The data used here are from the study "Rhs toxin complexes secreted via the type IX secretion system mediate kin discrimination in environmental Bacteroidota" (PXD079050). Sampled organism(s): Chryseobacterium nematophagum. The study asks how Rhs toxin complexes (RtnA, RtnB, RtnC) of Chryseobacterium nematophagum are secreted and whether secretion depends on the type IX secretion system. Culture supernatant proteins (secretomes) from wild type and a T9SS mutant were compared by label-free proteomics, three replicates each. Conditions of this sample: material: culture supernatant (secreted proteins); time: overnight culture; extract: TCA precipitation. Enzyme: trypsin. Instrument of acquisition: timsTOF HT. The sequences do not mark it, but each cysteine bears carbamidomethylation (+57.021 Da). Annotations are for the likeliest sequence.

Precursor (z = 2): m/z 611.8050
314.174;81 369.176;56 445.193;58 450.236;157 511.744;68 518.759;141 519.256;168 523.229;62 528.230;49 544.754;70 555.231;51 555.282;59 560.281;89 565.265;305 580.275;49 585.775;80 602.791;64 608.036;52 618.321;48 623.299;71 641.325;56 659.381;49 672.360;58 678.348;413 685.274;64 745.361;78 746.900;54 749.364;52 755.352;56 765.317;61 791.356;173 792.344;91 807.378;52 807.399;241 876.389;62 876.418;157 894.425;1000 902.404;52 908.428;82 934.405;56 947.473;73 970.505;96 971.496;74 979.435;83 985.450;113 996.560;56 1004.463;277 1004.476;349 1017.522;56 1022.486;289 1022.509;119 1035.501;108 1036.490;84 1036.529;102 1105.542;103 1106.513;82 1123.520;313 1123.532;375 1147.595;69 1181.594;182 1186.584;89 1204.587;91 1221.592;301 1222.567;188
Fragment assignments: 450.236 is y4 | 565.265 is y5 +D | 678.348 is y6 +I | 807.399 is y7 +E | 894.425 is y8 +S | 1022.486 is y9 +Q | 511.744 is y9 2+ | 1123.532 is y10 +T | 876.418 is y8-H2O | 1004.476 is y9-H2O | 1106.513 is y10-NH3 | 528.230 is b5-NH3 | 641.325 is b6-NH3 | 755.352 is b7-H2O | 602.791 is precursor-H2O 2+ | 445.193 is int SEID
Shortlist:
1. VTQSEIDMATK [very high, 99%]
Precursor error: +3.6 ppm; Share of listed intensity explained: 45%; Cleavages seen: 7 of 10; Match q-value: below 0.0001; Protein: Periplasmic beta-glucosidase (bglX, A0A3M7L6Z4); Residues whose order the peaks leave open: M8-K11